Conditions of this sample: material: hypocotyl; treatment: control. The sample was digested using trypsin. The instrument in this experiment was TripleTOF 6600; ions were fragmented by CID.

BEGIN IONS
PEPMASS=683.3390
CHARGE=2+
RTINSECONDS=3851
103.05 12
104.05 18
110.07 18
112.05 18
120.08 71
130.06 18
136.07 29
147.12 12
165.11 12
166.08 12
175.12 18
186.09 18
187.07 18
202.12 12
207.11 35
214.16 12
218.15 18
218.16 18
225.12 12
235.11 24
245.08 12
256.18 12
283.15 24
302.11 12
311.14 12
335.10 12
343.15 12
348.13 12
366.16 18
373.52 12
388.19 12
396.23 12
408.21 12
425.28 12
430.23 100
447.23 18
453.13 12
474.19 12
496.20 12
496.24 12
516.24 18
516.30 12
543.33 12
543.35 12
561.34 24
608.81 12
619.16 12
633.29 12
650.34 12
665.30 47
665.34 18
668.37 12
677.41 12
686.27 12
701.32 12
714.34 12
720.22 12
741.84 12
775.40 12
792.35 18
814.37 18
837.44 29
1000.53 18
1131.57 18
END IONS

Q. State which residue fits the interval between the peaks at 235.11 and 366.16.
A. Peak-to-peak difference 131.05; matches methionine (M), residue mass 131.04.

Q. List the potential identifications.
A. FSMYFFLPDAK [99%]

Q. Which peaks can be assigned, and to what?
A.
  430.23 y_4
  120.08 F immonium
  207.11 a_2
  136.07 Y immonium
  837.44 y_7
  235.11 b_2
  104.05 M immonium
  218.15 y_2
  366.16 b_3
  1000.53 y_8
  1131.57 y_9
  147.12 y_1
  348.13 b_3-H2O
  543.33 y_5

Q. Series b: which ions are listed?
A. b2 and b3.

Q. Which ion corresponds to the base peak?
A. That's y_4 at m/z 430.23, in other words the last 4 residues (PDAK), charge 1+.